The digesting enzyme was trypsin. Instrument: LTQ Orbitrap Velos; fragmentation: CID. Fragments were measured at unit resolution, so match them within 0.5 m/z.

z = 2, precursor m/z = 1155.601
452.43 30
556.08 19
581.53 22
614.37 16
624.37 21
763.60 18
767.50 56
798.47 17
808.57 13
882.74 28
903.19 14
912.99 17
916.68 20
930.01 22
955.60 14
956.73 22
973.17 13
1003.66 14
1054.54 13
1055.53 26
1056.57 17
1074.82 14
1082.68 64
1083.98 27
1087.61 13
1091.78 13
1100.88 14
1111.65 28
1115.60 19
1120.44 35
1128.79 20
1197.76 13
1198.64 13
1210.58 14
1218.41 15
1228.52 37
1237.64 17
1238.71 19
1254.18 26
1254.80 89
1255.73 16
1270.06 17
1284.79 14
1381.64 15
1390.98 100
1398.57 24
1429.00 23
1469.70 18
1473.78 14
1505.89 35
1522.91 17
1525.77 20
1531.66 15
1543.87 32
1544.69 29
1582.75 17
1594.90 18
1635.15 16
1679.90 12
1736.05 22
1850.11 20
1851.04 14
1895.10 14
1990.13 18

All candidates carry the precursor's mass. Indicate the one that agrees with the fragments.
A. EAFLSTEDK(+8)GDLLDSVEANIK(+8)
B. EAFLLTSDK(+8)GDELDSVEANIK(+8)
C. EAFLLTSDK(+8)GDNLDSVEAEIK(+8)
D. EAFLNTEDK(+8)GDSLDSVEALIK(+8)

Answer: D
Count of matched b and y ions: 2 for A, 2 for B, 2 for C and 19 for D.

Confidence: 99%
Ions assigned: y4+ (452.43), y5+ (581.53), y7+ (767.50), y8+ (882.74), y10+ (1082.68), y11+ (1197.76), y11+ 13C (1198.64), b11-H2O+ (1210.58), b11+ (1228.52), y12+ (1254.80), y12+ 13C (1255.73), y13+ (1390.98), b13+ (1429.00), y14+ (1505.89), b14-H2O+ (1525.77), b14+ (1543.87), b14+ 13C (1544.69), y15+ (1635.15), y16+ (1736.05), y17+ (1850.11), y17+ 13C (1851.04)